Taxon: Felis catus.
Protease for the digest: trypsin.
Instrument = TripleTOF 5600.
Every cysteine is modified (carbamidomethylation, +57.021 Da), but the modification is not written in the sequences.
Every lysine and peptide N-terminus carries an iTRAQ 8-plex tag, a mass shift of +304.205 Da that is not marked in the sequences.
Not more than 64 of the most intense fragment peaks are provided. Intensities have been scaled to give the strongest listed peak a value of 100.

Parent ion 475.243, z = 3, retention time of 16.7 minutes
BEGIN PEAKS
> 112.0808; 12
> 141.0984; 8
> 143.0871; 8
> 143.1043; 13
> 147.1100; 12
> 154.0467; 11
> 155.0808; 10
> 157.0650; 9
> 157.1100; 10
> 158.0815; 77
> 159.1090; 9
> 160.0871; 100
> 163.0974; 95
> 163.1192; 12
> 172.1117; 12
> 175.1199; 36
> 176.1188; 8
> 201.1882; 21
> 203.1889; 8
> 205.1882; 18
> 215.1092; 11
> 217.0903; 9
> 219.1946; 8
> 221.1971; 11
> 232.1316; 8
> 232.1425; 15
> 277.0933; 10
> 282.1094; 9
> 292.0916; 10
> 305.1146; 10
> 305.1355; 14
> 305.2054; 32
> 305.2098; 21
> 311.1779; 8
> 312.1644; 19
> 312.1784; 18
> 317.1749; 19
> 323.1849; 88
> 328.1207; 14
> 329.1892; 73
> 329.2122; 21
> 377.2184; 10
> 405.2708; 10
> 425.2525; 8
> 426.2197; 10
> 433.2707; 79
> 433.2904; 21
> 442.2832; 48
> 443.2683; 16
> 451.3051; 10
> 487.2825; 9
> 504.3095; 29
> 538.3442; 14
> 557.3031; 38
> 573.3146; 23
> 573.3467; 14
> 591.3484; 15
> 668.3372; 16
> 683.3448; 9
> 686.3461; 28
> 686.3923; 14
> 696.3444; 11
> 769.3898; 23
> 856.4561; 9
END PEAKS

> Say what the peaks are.
y1-H2O: 157.1100
y1: 175.1199
y2: 232.1425
y3-NH3: 312.1644
y3: 329.1892
a1: 405.2708
y4-NH3: 425.2525
b1: 433.2707
y4: 442.2832
b2-NH3: 487.2825
b2: 504.3095
y5: 557.3031
b3: 591.3484
y6-H2O: 668.3372
y6: 686.3461
y7-CH4SO: 769.3898

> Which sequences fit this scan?
QASM[+15.9949]EDIPGR [0.99]

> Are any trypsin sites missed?
Count: 0.

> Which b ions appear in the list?
b1, b2 and b3.